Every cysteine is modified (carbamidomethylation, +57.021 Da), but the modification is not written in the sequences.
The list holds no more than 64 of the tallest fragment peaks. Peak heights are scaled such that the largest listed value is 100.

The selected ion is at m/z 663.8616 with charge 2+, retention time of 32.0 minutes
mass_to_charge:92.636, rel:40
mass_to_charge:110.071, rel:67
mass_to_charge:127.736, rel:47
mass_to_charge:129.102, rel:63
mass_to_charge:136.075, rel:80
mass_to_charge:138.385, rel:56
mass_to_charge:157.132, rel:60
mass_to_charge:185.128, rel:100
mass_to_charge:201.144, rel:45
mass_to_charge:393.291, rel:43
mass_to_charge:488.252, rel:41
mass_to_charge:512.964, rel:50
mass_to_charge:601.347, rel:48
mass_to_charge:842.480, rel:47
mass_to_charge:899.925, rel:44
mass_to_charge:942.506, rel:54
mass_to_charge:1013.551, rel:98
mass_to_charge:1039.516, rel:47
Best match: LAEAGNGLIQANR 0.90
PTMs: none
Monoisotopic mass: 1325.7052 Da
Explained intensity: 39%
Backbone bonds with an ion: 5 of 12
Protein's organism: Aspergillus brasiliensis
Residues whose order the peaks leave open: L1-A2, G5-L8, Q10-R13
Assigned peaks:
157.13 → a2
185.13 → b2
488.25 → y4
601.35 → y5
942.51 → y9
1013.55 → y10

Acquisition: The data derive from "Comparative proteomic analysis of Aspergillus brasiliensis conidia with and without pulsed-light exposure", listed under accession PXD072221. Taxon: Aspergillus brasiliensis CBS 101740. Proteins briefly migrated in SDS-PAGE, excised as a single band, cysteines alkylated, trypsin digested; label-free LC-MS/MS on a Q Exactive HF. Conditions of this sample: strain: CBS 101740; material: conidia; treatment: untreated control; dose: 0 J/cm2. Protease used: trypsin. Analysis was carried out on Q Exactive HF.